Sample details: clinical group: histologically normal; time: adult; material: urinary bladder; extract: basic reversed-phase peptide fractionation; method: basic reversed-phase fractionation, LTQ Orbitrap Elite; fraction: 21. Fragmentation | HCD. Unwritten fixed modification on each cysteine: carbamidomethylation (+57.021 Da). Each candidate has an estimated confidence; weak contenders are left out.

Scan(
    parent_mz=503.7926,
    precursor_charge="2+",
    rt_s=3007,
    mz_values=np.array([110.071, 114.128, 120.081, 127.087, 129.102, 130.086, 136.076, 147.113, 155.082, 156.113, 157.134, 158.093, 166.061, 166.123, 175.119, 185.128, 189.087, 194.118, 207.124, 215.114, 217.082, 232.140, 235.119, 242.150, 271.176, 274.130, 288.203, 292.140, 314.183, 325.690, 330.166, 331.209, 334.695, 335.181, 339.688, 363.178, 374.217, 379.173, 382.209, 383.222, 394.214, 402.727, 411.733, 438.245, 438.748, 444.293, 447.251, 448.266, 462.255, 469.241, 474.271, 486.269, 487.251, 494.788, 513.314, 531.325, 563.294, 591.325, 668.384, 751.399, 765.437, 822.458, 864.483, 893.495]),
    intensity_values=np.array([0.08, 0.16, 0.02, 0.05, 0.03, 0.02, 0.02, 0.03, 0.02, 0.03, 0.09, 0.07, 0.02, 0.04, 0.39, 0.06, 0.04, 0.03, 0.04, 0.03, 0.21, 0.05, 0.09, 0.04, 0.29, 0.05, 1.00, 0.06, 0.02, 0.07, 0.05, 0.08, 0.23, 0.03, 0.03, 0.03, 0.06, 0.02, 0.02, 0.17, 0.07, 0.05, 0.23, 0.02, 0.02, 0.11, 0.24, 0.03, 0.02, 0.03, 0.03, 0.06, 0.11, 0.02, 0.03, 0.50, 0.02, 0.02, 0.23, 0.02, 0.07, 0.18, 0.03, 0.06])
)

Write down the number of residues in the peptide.
It contains 10 residues.

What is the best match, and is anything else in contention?
LAGPHSIVGR (confident)

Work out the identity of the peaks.
110.07 imm H | 127.09 internal GP-CO | 155.08 internal GP | 157.13 a2 | 158.09 y1-NH3 | 175.12 y1 | 185.13 b2 | 207.12 internal PH-CO | 215.11 y2-NH3 | 232.14 y2 | 235.12 internal PH | 242.15 b3 | 292.14 internal GPH | 314.18 y3-NH3 | 325.69 y6-H2O++ | 331.21 y3 | 334.70 y6++ | 363.18 internal AGPH | 374.22 y7-H2O++ | 379.17 internal GPHS | 383.22 y7++ | 402.73 y8-H2O++ | 411.73 y8++ | 438.25 y9-H2O++ | 438.75 y9-H2O++ isotope | 444.29 y4 | 447.25 y9++ | 494.79 p-H2O++ | 513.31 y5-H2O | 531.33 y5 | 563.29 b6 | 591.33 internal PHSIVG | 668.38 y6 | 765.44 y7 | 822.46 y8 | 893.50 y9

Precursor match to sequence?
A theoretical m/z of 503.7933 puts the error at -1.3 ppm.

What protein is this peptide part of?
Extracellular superoxide dismutase [Cu-Zn] (SOD3, P08294), residues 167 to 176.

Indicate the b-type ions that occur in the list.
b2, b3 and b6.